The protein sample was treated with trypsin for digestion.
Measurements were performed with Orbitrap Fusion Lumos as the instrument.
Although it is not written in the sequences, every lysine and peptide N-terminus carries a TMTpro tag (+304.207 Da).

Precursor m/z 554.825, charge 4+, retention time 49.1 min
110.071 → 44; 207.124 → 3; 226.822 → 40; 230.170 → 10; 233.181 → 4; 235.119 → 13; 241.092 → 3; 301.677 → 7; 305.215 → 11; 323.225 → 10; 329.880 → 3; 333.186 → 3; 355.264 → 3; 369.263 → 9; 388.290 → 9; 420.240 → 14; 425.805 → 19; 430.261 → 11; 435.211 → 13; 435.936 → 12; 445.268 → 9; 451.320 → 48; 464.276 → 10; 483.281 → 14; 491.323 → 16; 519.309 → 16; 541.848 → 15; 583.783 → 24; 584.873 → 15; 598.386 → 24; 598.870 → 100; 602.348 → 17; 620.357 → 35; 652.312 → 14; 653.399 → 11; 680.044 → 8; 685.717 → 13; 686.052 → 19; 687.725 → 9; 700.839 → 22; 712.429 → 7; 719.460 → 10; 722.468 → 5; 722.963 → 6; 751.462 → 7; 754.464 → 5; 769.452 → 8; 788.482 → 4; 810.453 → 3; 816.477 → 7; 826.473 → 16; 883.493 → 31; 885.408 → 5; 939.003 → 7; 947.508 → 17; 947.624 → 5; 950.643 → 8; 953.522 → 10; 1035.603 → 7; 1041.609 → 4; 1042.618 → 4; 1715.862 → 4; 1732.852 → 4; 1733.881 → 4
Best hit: KLMTNHGGGNFK - 0.99
Formula: C80[13C]21H165N21[15N]6O25S
Bond coverage: 11 of 11
Observed mass: 2215.271 Da
Labelled peaks:
598.870 → b5++
451.320 → y1
110.071 → immonium H
883.493 → y6
598.386 → y2
425.805 → b2++
491.323 → b3++
826.473 → y5
541.848 → b4++
483.281 → b8+++
305.215 → tag ion
464.276 → b7+++
445.268 → b6+++
369.263 → b1++
769.452 → y4
712.429 → y3